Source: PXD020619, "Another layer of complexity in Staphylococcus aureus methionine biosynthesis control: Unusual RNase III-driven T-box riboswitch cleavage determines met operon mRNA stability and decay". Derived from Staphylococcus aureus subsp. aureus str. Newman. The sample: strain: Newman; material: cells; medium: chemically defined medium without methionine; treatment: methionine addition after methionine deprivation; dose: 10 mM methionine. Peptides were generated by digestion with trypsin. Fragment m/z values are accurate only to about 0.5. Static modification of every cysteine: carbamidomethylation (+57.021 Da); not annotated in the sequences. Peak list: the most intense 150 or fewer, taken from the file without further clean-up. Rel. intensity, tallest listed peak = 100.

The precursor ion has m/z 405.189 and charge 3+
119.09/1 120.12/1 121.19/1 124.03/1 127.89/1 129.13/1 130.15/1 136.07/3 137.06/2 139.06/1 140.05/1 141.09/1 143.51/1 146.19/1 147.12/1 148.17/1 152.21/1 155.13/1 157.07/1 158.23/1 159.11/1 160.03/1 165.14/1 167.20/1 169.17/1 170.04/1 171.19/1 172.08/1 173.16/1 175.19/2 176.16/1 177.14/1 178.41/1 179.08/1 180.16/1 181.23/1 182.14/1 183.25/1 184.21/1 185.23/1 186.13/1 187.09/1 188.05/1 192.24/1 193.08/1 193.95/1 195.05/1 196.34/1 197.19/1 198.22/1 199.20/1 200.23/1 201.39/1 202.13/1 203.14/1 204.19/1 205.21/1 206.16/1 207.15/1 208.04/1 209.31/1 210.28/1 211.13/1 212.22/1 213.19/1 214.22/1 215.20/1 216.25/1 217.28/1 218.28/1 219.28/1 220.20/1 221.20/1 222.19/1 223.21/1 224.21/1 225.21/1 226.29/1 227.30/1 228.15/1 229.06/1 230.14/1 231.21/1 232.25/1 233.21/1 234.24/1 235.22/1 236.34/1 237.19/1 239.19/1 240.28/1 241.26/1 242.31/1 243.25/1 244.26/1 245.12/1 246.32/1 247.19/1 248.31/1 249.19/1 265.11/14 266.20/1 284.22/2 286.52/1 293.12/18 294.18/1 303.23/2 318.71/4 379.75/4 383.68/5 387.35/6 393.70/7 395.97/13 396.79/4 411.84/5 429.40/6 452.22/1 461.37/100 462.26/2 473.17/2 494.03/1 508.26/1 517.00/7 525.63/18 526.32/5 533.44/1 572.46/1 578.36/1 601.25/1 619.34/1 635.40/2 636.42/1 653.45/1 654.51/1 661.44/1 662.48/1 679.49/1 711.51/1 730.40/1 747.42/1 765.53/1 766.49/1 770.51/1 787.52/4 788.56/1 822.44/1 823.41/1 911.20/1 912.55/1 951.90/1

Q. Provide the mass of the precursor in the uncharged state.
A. 1212.545 Da, i.e. (m/z − 1.00728) × 3.

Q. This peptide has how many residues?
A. The peptide is 10 residues long.

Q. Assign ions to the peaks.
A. {"411.84": "y7^2", "461.37": "y8^2 +V", "525.63": "y9^2 +E", "293.12": "b2 +YE", "517.00": "y9-18^2", "265.11": "a2"}

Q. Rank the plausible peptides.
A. YEVGEGM(+15.99)EKR
Reliability: 0.99
Not ruled out: none in contention